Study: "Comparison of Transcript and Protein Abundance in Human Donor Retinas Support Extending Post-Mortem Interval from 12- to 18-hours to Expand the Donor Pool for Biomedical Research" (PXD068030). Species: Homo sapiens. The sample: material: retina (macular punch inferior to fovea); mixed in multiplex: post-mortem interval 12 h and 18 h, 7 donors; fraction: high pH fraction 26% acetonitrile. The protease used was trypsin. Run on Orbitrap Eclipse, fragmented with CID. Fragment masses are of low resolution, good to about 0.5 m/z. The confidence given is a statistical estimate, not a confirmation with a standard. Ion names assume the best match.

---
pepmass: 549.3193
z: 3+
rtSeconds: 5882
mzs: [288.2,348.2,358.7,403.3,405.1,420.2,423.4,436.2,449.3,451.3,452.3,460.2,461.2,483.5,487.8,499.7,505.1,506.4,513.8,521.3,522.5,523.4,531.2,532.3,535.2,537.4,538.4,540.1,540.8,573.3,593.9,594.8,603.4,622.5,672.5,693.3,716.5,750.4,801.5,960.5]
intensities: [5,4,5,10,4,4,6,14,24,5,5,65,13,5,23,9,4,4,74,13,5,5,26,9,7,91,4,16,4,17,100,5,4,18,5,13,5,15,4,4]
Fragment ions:
- y2, 288.2
- y3, 403.3
- y4, 460.2
- y4 M+1, 461.2
- b6++, 487.8
- b7++, 537.4
- y5, 573.3
- b8++, 593.9
- b3, 603.4
- b9++, 622.5
- y6, 672.5
- b4, 716.5
- y7, 801.5
Top candidate: [TMTpro]-VQALEEVLGDLR (firm)
Modifications: a TMTpro tag on the N-terminus
Calculated mass: 1644.9371 Da
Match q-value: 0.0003
From protein: Centrosome-associated protein CEP250 (CEP250, Q9BV73)
Location: 1882-1893
Precursor neutral mass: 1644.936 Da